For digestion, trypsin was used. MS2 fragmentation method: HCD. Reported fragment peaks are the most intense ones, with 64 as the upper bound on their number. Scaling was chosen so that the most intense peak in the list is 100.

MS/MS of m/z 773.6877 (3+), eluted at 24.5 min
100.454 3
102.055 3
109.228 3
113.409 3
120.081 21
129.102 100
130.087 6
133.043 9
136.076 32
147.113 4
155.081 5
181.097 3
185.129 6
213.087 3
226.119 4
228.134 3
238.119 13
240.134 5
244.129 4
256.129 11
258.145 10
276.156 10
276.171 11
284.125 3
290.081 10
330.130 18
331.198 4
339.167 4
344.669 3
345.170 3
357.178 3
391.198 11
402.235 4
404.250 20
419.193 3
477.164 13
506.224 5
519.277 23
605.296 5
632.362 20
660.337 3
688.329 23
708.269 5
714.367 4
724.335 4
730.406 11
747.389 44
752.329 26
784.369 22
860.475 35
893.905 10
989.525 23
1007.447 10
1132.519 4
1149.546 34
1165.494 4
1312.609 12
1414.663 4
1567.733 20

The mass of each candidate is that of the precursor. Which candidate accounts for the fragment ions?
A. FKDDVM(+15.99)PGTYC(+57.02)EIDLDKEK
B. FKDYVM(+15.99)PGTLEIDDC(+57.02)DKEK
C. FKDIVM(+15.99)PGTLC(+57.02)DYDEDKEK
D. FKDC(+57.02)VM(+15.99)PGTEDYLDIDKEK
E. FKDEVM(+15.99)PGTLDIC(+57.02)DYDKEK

A.

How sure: 99%
Fragment matches: 102.055 imm E, 120.081 imm F, 129.102 y1-H2O, 130.087 y1-NH3, 133.043 imm C(cam), 136.076 imm Y, 147.113 y1, 155.081 int(PG), 238.119 int(PGT-H2O), 244.129 int(KD), 256.129 int(PGT), 258.145 y2-H2O, 276.156 y2, 276.171 b2, 290.081 int(C(+57.02)E), 330.130 int(DDV), 391.198 b3, 404.250 y3, 419.193 int(PGTY), 477.164 int(DDVM(+15.99)), 506.224 b4, 519.277 y4, 605.296 b5, 632.362 y5, 688.329 b6-CH4SO, 708.269 int(PGTYC(+57.02)E), 724.335 a6, 747.389 y6, 752.329 b6, 784.369 y13++, 860.475 y7, 989.525 y8, 1007.447 b9, 1132.519 y9-NH3, 1149.546 y9, 1312.609 y10, 1567.733 y13